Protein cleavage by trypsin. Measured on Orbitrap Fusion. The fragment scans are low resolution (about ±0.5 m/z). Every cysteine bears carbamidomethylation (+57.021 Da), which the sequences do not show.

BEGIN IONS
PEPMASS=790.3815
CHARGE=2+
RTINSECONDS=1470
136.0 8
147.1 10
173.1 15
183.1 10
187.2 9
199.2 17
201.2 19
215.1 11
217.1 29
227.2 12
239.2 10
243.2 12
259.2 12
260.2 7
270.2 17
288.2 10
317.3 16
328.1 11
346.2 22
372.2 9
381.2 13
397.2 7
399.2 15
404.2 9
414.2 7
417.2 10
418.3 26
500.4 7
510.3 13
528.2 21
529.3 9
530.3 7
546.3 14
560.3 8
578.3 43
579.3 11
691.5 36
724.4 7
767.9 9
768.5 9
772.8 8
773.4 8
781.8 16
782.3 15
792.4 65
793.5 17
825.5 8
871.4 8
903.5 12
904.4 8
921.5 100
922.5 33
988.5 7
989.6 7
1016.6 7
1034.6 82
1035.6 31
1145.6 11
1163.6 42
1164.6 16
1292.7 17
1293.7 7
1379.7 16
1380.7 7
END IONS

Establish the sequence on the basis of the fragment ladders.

Charge 2+ and m/z 790.3815 put the neutral mass of the precursor at 1578.748 Da.

y ladder (C-terminus first), start = water + proton (19.018):
y1 147.1: +128.1 = K/Q
y3 317.3: +170.2 = a gap consistent with A + V, or G + L/I
y4 418.3: +101.0 = T
y5 578.3: +160.0 = C(+57.02)
y6 691.5: +113.2 = L/I
y7 792.4: +100.9 = T
y8 921.5: +129.1 = E
y9 1034.6: +113.1 = L/I
y10 1163.6: +129.0 = E
y11 1292.7: +129.1 = E
y12 1379.7: +87.0 = S
From the last y ion to the whole peptide (MH+): 200.1 = a gap consistent with A + E, or L/I + S, or T + V

From a start of one proton (1.007), the b ions read from the N-terminal end:
b2 201.2: +200.2 = a gap consistent with A + E, or L/I + S, or T + V
b3 288.2: +87.0 = S
b4 417.2: +129.0 = E
b5 546.3: +129.1 = E

Together the steps give [200.2 Da]SEELETLCT[170.2 Da](K/Q), with each open stretch written as its mass. Read L as L or I.

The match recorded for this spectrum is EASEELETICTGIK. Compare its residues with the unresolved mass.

EA weighs 200.080, for the gap of 200.2.
GI weighs 170.106, for the gap of 170.2.
Its calculated mass is 1578.745 Da, and the precursor gives 1578.748.

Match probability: 0.99
Marked peaks:
y8 921.5
y9 1034.6
y7 792.4
y5 578.3
y10 1163.6
y6 691.5
y8 M+1 922.5
y9 M+1 1035.6
y4 418.3
b5-H2O 528.2
b2 201.2
b3-H2O 270.2
y11 1292.7
y7 M+1 793.5
y10 M+1 1164.6
y12 1379.7
y3 317.3
b4-H2O 399.2
a2 173.1
b5 546.3
y2-NH3 243.2
y8-H2O 903.5
y5 M+1 579.3
y10-H2O 1145.6
b4 417.2
y1 147.1
b2-H2O 183.1
b3 288.2
b5-H2O M+1 529.3
y5-H2O 560.3
b8-H2O 871.4
y12 M+1 1380.7
y11 M+1 1293.7
y9-H2O 1016.6